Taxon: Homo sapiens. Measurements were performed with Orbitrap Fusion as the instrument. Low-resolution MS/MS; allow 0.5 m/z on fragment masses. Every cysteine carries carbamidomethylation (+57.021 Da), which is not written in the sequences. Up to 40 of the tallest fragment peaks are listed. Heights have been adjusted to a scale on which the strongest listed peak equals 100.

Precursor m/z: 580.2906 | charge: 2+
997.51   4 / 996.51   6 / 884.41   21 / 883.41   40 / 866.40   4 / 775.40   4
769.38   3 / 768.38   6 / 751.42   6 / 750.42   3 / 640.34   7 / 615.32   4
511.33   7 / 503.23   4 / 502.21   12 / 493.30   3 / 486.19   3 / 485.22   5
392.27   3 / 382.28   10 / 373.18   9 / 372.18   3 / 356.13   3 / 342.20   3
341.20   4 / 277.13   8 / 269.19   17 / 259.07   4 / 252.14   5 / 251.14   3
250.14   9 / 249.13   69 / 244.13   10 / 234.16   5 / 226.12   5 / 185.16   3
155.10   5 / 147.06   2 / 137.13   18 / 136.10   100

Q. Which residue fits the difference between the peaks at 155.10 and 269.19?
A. Observed 114.09, residue mass 114.04, matched to asparagine (N).

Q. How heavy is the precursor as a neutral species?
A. It comes to 1158.567 Da, via (m/z − 1.00728) × 2.

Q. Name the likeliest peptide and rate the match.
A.
  YIDQEELNK(+8.01)	99%

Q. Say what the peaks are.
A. y1 at 155.10 | a2 at 249.13 | y2-17 at 252.14 | b2-18 at 259.07 | y2 at 269.19 | b2 at 277.13 | y3 at 382.28 | b3 at 392.27 | y4-18 at 493.30 | b4-18 at 502.21 | y4 at 511.33 | y5 at 640.34 | y6-17 at 751.42 | y6 at 768.38 | y6+i at 769.38 | y7-17 at 866.40 | y7 at 883.41 | y7+i at 884.41 | y8 at 996.51 | y8+i at 997.51

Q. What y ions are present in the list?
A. y1, y2, y3, y4, y5, y6, y7 and y8.

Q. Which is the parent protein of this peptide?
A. Heat shock protein HSP 90-alpha A2 (HSP90AA2P, Q14568), residues 283 to 291; it is shared, with other genes numbering 3.